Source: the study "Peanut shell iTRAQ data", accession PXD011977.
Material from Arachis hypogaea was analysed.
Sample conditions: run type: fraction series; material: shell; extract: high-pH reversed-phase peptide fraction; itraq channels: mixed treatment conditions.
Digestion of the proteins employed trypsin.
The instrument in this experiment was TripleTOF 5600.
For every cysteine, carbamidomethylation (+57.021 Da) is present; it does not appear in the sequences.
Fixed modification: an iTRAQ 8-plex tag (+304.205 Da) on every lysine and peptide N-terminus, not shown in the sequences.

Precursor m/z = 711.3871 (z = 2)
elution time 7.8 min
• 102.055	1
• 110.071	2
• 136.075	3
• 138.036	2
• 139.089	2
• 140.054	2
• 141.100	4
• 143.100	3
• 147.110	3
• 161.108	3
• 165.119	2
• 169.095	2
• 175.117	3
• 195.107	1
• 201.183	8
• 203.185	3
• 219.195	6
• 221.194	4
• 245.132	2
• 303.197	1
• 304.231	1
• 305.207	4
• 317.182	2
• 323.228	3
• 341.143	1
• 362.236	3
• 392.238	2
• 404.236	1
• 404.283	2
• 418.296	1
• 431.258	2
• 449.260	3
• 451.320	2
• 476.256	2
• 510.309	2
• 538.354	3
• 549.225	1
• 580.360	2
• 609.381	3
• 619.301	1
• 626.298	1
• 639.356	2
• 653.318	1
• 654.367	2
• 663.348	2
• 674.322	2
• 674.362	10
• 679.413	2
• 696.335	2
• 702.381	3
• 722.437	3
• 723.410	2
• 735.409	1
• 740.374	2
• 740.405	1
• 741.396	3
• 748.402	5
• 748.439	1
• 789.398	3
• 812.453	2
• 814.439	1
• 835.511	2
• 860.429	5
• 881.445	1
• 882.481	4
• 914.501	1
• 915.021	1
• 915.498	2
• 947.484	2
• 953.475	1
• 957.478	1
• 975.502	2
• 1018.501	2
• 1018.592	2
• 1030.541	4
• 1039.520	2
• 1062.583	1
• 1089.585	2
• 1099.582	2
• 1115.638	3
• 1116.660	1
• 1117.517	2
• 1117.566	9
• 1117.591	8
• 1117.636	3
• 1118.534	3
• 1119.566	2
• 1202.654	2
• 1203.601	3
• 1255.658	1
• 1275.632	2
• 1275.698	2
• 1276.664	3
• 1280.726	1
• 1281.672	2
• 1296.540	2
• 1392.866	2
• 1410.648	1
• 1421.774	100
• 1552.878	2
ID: SGLADAQAAASR
Reliability: 90%
Runners-up: none found
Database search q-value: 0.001
Fragment matches:
m/z 175.117: y1
m/z 674.362: y7
m/z 789.398: y8
m/z 860.429: y9
m/z 1030.541: y11
m/z 392.238: b1
m/z 449.260: b2
m/z 748.402: b5
m/z 1089.585: b9
m/z 431.258: b2-H2O
m/z 702.381: p-H2O^2
m/z 1421.774: p